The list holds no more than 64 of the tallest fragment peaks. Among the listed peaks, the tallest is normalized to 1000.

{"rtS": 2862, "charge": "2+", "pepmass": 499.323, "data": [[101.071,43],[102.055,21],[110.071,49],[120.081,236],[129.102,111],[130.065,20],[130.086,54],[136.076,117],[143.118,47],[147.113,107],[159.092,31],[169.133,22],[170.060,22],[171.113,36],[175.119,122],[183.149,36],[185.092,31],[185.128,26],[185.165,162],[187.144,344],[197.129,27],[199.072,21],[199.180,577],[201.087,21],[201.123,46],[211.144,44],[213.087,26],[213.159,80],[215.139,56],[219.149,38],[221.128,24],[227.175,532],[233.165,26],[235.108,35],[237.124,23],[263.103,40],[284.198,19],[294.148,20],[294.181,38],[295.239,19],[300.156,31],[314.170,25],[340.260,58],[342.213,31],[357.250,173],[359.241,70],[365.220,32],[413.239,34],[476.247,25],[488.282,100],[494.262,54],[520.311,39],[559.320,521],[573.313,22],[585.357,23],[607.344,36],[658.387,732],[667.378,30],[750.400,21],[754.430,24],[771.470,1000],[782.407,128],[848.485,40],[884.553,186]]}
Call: ILIVAELAR
Estimated confidence: 99%
Also possible: none
Chemical formula: C46H84N12O12
Monoisotopic mass: 996.6332 Da
Cleavages seen: 7 of 8
Neutral mass: 996.631 Da
Fragment ions: 771.47 (y7) | 658.39 (y6) | 199.18 (a2) | 227.18 (b2) | 559.32 (y5) | 884.55 (y8) | 185.17 (internal-IV-CO) | 175.12 (y1) | 488.28 (y4) | 213.16 (internal-IV) | 359.24 (y3) | 340.26 (b3) | 143.12 (internal-VA-CO) | 171.11 (internal-VA) | 413.24 (internal-IVAE) | 300.16 (internal-VAE) | 342.21 (y3-NH3) | 185.13 (internal-LA) | 314.17 (internal-AEL) | 102.06 (immonium E) | 201.09 (internal-AE) | 284.20 (internal-IVA)

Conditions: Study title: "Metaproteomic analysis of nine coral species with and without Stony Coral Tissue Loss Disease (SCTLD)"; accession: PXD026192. Cleavage enzyme: trypsin. Instrument used: Orbitrap Fusion Lumos.